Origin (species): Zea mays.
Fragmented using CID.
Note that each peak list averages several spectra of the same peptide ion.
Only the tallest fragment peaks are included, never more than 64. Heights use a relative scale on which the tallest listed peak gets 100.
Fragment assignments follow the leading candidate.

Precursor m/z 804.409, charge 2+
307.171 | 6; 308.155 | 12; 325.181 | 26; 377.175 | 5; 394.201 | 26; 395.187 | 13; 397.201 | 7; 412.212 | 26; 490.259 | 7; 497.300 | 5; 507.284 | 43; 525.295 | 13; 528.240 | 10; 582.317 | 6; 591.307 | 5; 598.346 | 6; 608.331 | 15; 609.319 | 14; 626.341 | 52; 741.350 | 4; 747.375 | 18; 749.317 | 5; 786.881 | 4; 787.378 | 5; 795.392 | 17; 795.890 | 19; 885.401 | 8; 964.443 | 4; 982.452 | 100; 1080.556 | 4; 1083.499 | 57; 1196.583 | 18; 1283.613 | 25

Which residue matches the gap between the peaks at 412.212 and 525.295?
The peaks are 113.083 apart, matching leucine or isoleucine (L/I) with residue mass 113.084.

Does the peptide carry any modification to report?
No modifications to list.

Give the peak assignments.
397.201  y3
528.240  y4
741.350  y6
885.401  y8
982.452  y9
1083.499  y10
1196.583  y11
1283.613  y12
747.375  y14²⁺
325.181  b3
412.212  b4
525.295  b5
626.341  b6
1080.556  b11
307.171  b3-H2O
308.155  b3-NH3
394.201  b4-H2O
395.187  b4-NH3
507.284  b5-H2O
608.331  b6-H2O
609.319  b6-NH3
497.300  a5
598.346  a6
795.392  parent-H2O²⁺
795.890  parent-NH3²⁺

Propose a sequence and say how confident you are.
NPLSITPGSNVMYSK (almost certain)

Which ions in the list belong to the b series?
b3, b4, b5, b6 and b11.

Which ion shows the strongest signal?
The peak at m/z 982.452 belongs to y9, i.e. the last 9 residues (PGSNVMYSK), charge 1+.

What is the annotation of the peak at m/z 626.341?
The signal at m/z 626.341 corresponds to b6, namely the first 6 residues (NPLSIT), charge 1+.

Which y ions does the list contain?
y3, y4, y6, y8, y9, y10, y11, y12 and y14.